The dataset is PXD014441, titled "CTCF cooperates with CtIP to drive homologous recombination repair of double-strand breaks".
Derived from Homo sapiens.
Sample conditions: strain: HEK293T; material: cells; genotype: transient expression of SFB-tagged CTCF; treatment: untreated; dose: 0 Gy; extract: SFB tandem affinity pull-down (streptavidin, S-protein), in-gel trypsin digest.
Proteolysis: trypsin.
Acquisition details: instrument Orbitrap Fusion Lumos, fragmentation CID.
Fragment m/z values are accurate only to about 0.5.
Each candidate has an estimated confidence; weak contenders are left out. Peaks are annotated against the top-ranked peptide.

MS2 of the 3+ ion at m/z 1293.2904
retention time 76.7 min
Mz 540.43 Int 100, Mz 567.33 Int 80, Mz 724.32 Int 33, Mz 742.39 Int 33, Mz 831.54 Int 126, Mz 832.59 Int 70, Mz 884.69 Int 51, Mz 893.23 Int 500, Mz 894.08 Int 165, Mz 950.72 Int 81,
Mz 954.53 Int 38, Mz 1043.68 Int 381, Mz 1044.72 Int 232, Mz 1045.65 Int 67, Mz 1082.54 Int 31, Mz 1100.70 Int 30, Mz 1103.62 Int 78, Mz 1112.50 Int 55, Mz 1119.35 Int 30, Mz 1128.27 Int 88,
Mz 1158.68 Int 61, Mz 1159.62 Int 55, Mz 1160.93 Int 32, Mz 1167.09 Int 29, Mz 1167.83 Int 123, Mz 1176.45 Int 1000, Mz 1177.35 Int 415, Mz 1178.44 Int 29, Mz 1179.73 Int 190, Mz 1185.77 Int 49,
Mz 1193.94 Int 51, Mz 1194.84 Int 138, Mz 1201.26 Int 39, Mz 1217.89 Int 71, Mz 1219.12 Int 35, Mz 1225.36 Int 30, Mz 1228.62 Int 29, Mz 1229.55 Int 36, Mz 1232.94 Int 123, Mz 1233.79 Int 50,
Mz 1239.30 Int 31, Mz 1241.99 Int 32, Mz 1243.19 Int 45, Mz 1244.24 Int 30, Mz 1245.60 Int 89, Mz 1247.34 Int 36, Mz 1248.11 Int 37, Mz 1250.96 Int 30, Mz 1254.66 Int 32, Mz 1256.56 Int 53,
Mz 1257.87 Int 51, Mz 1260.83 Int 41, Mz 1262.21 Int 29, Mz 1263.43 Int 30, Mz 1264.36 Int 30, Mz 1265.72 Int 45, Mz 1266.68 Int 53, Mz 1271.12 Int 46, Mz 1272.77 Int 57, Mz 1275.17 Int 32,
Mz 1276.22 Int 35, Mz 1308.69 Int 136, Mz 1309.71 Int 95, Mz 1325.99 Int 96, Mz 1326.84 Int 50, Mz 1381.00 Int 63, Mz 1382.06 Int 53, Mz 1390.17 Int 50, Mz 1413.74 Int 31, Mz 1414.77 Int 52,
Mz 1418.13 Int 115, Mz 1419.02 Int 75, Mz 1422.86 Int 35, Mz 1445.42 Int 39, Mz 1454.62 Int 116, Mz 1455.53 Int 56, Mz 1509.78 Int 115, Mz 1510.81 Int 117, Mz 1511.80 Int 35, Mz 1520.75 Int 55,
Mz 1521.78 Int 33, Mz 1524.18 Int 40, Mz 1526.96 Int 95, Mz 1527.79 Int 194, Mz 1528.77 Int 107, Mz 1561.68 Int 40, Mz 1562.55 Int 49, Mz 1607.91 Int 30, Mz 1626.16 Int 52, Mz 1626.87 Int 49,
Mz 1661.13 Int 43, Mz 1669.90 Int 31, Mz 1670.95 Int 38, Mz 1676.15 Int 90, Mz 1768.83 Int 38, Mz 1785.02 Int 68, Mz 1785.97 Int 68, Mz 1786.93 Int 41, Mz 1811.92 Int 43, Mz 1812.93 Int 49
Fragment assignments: 540.43 = y5, 831.54 = y7 +YQ, 1043.68 = y9 +PD, 1158.68 = y10 +D, 1414.77 = y12 +QK, 1785.02 = y15 +PSW, 893.23 = y15++, 950.72 = y16++ +D, 1128.27 = y19++ +PQ[Deamidated]E, 1176.45 = y20++ +P, 1325.99 = y23++ +GEL, 1454.62 = y25++ +EQ, 1676.15 = y29++, 1179.73 = y31+++ +GE, 1413.74 = b14, 1526.96 = b15 +L, 1232.94 = b23++, 1418.13 = b26++ +QKD, 1670.95 = y14-NH3, 1167.83 = y20-H2O++, 1082.54 = b11-NH3, 1266.68 = b13-H2O, 1509.78 = b15-NH3, 832.59 = y7 13C, 1044.72 = y9 13C, 1159.62 = y10 13C, 1785.97 = y15 13C
Best hit: VGANGEVETLEQGELPPQ[Deamidated]EDPSWQKDPDYQPPAKK [55%] or VGANGEVETLEQGELPPQEDPSWQ[Deamidated]KDPDYQPPAKK [20%] or VGANGEVETLEQ[Deamidated]GELPPQEDPSWQKDPDYQPPAKK [10%]
The peaks do not settle the modification site.
Protein match: Transcriptional repressor CTCF (CTCF, P49711) | Residues: 169-203 | Organism: Homo sapiens | Neutral mass: 3876.849 Da